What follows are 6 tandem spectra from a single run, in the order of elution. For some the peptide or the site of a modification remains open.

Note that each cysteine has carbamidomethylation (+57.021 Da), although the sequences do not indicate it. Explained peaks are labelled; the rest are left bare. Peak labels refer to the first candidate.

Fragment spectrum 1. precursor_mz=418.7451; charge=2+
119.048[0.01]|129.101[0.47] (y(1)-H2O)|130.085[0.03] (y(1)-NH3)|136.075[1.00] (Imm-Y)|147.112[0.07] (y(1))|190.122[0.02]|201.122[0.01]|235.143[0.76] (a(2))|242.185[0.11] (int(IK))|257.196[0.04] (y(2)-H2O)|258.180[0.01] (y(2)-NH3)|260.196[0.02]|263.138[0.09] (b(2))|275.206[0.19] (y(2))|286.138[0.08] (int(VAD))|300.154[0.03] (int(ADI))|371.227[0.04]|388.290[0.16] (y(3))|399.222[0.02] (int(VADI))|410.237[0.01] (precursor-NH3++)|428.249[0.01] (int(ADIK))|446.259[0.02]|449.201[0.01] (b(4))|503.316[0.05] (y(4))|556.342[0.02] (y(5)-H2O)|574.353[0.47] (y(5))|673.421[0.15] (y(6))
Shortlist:
1) YVADIKK [near certain, 99%]
Taxon: Flavobacterium johnsoniae
Measured neutral mass: 835.476 Da
Order not shown by the fragments: none

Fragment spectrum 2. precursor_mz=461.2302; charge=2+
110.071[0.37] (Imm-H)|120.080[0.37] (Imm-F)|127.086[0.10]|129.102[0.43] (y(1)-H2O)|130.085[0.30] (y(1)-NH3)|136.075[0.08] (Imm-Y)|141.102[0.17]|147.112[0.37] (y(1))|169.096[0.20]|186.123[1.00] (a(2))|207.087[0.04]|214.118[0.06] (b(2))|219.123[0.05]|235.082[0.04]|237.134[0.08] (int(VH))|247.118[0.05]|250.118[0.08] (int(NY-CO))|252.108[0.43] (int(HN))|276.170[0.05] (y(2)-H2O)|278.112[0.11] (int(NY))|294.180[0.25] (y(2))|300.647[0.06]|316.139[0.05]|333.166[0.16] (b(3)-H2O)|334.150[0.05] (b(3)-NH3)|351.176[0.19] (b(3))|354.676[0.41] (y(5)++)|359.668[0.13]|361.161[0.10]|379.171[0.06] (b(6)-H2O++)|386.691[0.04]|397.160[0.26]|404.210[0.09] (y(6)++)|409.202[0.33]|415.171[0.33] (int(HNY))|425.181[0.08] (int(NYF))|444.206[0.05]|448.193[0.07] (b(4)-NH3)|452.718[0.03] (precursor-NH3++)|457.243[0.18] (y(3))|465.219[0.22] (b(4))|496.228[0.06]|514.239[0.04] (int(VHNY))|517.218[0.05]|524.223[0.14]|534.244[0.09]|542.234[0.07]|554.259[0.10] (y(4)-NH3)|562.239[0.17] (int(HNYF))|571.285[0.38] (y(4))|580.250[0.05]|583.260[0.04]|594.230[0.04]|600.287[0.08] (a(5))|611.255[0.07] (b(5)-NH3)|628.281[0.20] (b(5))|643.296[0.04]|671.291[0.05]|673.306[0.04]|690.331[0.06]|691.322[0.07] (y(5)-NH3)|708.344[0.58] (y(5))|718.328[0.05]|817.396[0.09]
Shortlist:
1) NVHNYFK [near certain, 99%]
Taxon: Flavobacterium johnsoniae
Measured neutral mass: 920.446 Da
Order not shown by the fragments: none

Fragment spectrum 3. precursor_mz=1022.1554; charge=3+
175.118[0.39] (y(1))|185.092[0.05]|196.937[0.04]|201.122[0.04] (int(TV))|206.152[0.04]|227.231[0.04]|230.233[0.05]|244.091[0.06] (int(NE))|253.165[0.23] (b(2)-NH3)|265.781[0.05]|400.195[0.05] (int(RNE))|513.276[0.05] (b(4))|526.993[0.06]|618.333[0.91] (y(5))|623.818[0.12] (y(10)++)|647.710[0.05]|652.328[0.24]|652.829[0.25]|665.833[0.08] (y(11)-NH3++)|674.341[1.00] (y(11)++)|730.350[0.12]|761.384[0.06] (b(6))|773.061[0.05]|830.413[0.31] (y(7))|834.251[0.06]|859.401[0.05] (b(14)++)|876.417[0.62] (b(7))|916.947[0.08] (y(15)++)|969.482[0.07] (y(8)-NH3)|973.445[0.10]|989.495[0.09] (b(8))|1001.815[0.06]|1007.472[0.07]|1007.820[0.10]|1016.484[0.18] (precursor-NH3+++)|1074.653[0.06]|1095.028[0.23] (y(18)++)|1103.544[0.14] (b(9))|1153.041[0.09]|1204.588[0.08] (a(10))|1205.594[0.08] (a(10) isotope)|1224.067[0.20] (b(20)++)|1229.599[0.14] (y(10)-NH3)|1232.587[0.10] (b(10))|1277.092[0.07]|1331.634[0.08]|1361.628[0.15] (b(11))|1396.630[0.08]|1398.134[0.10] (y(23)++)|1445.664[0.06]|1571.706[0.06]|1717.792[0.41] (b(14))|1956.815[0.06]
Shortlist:
1) LRNETFDLNEEQLDTPYRPDGWTVR [near certain, 99%]
Taxon: Flavobacterium johnsoniae
Measured neutral mass: 3063.444 Da
Order not shown by the fragments: L1-R2, N3-E4, T5-F6, Q12-D14, P16-R18, P19-D20, G21-V24

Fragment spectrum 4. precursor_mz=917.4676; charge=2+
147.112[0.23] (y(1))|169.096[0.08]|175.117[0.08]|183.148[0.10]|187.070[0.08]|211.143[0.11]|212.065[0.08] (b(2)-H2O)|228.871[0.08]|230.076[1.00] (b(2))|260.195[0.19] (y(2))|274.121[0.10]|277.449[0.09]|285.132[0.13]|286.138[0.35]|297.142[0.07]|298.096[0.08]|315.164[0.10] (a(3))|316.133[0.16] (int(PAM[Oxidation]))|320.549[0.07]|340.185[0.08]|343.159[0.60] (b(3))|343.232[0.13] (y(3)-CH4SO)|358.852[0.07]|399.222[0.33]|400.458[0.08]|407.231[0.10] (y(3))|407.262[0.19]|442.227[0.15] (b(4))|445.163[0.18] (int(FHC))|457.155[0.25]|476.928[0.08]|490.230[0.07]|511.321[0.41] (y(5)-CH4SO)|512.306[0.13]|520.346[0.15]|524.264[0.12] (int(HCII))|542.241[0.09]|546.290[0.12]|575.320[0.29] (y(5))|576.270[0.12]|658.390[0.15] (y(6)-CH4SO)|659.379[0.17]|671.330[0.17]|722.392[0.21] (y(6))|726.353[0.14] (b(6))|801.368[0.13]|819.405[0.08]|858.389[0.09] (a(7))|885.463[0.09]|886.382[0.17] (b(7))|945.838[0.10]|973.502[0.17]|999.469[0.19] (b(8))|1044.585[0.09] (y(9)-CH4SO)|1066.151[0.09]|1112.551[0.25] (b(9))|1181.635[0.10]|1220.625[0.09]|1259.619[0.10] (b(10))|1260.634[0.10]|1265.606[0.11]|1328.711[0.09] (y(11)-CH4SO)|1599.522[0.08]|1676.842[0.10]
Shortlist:
1) DNIVFHCIIFPAM[Oxidation]LK [near certain, 99%]
Taxon: Flavobacterium johnsoniae
Measured neutral mass: 1832.921 Da
Order not shown by the fragments: D1-N2, F5-H6, P11-A12

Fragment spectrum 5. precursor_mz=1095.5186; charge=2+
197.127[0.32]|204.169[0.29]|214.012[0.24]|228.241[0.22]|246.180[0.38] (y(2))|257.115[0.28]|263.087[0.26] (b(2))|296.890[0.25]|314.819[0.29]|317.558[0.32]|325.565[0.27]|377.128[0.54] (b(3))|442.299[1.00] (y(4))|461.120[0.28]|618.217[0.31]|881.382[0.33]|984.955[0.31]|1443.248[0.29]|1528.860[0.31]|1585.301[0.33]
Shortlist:
1) MMNVYADFAENFMAIPVVK [toss-up, 60%]
Measured neutral mass: 2189.023 Da

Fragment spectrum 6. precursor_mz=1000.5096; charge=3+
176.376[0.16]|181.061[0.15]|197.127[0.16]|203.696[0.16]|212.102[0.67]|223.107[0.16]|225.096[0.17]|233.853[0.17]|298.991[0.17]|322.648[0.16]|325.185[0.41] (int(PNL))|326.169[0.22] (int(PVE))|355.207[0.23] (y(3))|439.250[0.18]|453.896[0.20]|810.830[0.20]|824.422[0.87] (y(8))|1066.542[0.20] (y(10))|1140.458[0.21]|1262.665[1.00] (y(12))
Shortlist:
1) MDFQQFLQYVPNLIPVELPAETAHAK [toss-up, 60%]
Measured neutral mass: 2998.507 Da

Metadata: The sample material stems from Flavobacterium johnsoniae UW101. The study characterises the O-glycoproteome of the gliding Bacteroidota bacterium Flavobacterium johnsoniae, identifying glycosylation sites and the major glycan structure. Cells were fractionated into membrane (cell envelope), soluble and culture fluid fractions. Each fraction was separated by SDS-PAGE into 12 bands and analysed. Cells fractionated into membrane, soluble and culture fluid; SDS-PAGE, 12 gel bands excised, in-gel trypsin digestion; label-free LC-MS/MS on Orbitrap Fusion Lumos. Sample conditions: strain: UW101; material: soluble fraction; extract: SDS-PAGE gel bands, trypsin digest. Digested with trypsin. Data acquired on Orbitrap Fusion Lumos.